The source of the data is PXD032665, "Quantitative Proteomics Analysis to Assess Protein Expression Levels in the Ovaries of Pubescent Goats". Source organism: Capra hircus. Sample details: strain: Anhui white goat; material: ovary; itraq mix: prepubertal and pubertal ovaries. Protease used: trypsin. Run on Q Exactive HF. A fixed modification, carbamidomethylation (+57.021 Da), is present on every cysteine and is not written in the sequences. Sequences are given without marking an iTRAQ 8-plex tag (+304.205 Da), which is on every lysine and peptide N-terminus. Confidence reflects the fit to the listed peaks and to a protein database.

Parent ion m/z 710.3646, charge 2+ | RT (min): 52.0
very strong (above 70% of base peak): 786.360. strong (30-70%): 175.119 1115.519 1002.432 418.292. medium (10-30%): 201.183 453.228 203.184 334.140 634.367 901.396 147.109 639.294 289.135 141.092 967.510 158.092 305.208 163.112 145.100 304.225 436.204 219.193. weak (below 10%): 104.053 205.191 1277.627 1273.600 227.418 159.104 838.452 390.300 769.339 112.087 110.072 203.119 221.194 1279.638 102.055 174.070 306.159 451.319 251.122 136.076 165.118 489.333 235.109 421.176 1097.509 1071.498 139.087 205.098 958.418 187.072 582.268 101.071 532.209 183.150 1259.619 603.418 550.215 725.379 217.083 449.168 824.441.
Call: ITDFGEFMR (confidence 99%)
Monoisotopic mass: 1418.7171 Da; Precursor error: -1.7 ppm; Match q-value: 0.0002; Order taken from the database: none
Identified fragments: 786.360 y6 | 175.119 y1 | 1002.432 y8 | 418.292 b1 | 453.228 y3 | 334.140 FGE internal | 634.367 b3 | 901.396 y7 | 639.294 y5 | 289.135 y2-NH3 | 967.510 b6 | 158.092 y1-NH3 | 436.204 y3-NH3 | 104.053 imm(M) | 838.452 b5 | 390.300 a1 | 769.339 y6-NH3 | 112.087 imm(R-NH3) | 102.055 imm(E) | 306.159 y2 | 205.098 FG internal | 187.072 GE internal | 582.268 y4 | 217.083 TD internal | 449.168 DFGE internal